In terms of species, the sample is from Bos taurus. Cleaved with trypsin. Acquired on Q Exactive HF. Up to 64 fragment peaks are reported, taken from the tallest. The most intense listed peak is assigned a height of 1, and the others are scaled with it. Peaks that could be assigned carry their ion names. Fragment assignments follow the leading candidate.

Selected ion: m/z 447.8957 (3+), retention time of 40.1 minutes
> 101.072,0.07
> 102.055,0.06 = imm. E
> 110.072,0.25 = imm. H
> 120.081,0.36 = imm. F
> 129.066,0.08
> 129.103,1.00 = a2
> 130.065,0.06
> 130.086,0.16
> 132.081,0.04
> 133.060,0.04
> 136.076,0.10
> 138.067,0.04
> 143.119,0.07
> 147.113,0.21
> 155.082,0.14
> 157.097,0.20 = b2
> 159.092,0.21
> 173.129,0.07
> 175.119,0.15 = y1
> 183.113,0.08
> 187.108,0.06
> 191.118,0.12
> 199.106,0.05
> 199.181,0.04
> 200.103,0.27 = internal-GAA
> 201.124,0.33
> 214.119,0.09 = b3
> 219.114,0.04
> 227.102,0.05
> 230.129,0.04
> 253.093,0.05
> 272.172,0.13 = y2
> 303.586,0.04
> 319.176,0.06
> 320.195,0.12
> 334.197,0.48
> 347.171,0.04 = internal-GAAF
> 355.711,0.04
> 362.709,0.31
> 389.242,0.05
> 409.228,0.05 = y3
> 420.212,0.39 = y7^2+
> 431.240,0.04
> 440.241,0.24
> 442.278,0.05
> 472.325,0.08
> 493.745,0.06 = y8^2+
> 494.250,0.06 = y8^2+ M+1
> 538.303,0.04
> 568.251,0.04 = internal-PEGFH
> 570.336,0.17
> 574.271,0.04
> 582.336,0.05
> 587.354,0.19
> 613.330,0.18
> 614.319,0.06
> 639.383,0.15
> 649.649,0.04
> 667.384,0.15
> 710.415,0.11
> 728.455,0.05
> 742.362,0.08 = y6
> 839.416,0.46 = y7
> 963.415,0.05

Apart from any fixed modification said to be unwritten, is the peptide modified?
None.

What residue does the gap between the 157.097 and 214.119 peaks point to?
Delta = 57.022; match: glycine (G) (residue mass 57.021).

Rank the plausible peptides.
GVGAAFPEGFHPR
How sure: 0.99

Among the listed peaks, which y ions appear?
y1, y2, y3, y6, y7 and y8.

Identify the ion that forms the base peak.
The signal at m/z 129.103 corresponds to a2, namely the first 2 residues (GV), charge 1+, minus CO.

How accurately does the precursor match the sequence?
The calculated m/z is 447.8948, so the error is +2.0 ppm.

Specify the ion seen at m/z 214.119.
m/z 214.119: b3, the first 3 residues (GVG), charge 1+.